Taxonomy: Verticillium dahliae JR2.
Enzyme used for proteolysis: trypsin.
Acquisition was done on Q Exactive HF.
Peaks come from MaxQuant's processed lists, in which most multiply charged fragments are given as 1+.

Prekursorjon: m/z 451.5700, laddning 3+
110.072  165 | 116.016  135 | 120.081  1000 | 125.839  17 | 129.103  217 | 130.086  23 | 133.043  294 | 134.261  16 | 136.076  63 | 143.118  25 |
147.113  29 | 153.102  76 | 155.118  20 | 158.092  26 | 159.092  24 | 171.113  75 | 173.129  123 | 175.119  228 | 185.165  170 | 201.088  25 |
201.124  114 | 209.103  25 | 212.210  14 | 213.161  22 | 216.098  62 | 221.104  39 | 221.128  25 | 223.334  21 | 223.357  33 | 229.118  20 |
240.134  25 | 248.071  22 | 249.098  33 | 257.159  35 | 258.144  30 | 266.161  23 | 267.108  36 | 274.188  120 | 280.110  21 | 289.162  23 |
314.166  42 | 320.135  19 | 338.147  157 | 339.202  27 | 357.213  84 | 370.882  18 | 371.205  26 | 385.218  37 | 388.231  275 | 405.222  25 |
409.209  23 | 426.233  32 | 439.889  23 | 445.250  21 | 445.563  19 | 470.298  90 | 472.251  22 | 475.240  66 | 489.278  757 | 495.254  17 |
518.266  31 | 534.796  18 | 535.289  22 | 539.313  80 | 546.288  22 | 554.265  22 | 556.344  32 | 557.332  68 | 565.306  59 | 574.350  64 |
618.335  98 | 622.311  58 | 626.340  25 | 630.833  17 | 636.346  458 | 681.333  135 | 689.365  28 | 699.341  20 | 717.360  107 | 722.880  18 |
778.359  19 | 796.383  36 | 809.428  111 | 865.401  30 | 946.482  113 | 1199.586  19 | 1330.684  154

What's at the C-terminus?
R = arginine.

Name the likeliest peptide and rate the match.
  KLDLSC[Carbamidomethyl]FTNVR, 99%

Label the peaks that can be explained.
y1	175.119
y2	274.188
y3	388.231
y4	489.278
y5	636.346
y6	796.383
b3	357.213
b4	470.298
b5	557.332
b6	717.360
y1-NH3	158.092
y2-NH3	257.159
y3-NH3	371.205
y4-NH3	472.251
y5-H2O	618.335
y7-H2O	865.401
b3-H2O	339.202
a6	689.365
prec-H2O^3	445.563
internal-LS-CO	173.129
internal-LS	201.124
internal-TN	216.098
internal-LD	229.118
internal-SC[Carbamidomethyl]	248.071
imm(F)	120.081
imm(C(cam))	133.043

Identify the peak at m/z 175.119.
The peak at m/z 175.119 is y1: the last residue (R), charge 1+.

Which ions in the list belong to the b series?
b3, b4, b5 and b6.

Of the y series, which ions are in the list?
y1, y2, y3, y4, y5 and y6.

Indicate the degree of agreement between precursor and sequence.
Error -2.7 ppm vs. calculated m/z 451.5712.